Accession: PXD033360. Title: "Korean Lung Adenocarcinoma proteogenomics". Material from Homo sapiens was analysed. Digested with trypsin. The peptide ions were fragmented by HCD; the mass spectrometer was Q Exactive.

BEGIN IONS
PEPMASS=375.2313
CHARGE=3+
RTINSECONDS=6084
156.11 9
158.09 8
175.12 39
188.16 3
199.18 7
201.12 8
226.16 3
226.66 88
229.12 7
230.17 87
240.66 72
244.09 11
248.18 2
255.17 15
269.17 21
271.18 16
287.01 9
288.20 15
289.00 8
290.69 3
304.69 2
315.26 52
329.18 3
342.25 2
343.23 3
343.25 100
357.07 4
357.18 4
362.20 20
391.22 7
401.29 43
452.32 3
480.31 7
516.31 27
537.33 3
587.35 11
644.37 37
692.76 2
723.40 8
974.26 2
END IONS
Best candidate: [TMT6plex]-IHGADIIR, probability 99%
PTMs: a TMT 6/10/11-plex tag on the N-terminus; Theoretical neutral mass: 1122.6712 Da; Explained intensity: 79%; Backbone bonds with an ion: 7 of 7
Explained peaks: 343.25: b(1); 230.17: cleaved tag; 240.66: b(2)++; 315.26: a(1); 401.29: y(3); 175.12: y(1); 644.37: y(6); 516.31: y(4); 269.17: b(3)++; 362.20: b(5)++; 271.18: y(2)-NH3; 288.20: y(2); 244.09: int(GAD); 587.35: y(5); 723.40: b(5); 201.12: int(DI-CO); 158.09: y(1)-NH3; 480.31: b(2); 229.12: int(DI); 391.22: y(7)++; 357.18: int(GADI); 452.32: a(2); 537.33: b(3); 304.69: b(4)++